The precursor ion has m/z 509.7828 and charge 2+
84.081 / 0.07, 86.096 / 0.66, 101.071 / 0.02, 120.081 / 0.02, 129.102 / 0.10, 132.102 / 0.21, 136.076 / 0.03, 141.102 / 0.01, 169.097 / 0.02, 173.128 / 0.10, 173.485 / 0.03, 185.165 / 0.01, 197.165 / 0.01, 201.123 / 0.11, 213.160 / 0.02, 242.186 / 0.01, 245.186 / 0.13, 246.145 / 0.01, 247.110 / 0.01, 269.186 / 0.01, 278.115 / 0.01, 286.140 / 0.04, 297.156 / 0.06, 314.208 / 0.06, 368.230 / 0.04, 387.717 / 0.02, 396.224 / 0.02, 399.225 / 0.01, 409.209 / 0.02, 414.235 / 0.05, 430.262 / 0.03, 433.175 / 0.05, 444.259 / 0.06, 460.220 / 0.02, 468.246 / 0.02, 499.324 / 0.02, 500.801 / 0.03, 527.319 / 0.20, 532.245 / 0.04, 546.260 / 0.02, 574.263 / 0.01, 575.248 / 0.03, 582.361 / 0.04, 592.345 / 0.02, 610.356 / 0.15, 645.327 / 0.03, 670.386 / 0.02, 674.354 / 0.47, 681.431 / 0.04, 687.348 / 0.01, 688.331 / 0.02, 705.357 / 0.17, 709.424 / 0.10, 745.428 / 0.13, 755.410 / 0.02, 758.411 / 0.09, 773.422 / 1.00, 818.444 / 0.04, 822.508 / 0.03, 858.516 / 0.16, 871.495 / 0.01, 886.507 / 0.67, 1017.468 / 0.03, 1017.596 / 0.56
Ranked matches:
1. SLLPAQYNL, probability 0.99
Modified residues: none | Elemental formula: C47H75N11O14 | Calculated monoisotopic mass: 1017.5495 Da | Mass error: +1.5 ppm | Backbone bonds with an ion: 5 of 8 | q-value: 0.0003 | Species: Homo sapiens | Measured neutral mass: 1017.551 Da
Assignments: 773.422 -> b7 | 86.096 -> L/I immonium | 132.102 -> y1 | 705.357 -> y6 | 610.356 -> b6 | 745.428 -> a7 | 201.123 -> b2 | 173.128 -> a2 | 297.156 -> int(PAQ) | 314.208 -> b3 | 582.361 -> a6 | 818.444 -> y7 | 136.076 -> Y immonium | 688.331 -> y6-NH3 | 460.220 -> int(PAQY) | 755.410 -> b7-H2O | 592.345 -> b6-H2O | 409.209 -> y3 | 101.071 -> Q immonium | 169.097 -> int(PA) | 278.115 -> int(YN) | 246.145 -> y2 | 141.102 -> int(PA-CO) | 574.263 -> int(PAQYN)

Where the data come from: Species sampled: Homo sapiens. Sample conditions: run type: fraction series; strain: SK-N-MC expressing HLA-A*02:01; material: cells; health: Ewing sarcoma; treatment: untreated; extract: HLA class I peptides (bb7.2 immunoprecipitation); fraction: 5. Protease: none. MS/MS acquired on Orbitrap Fusion.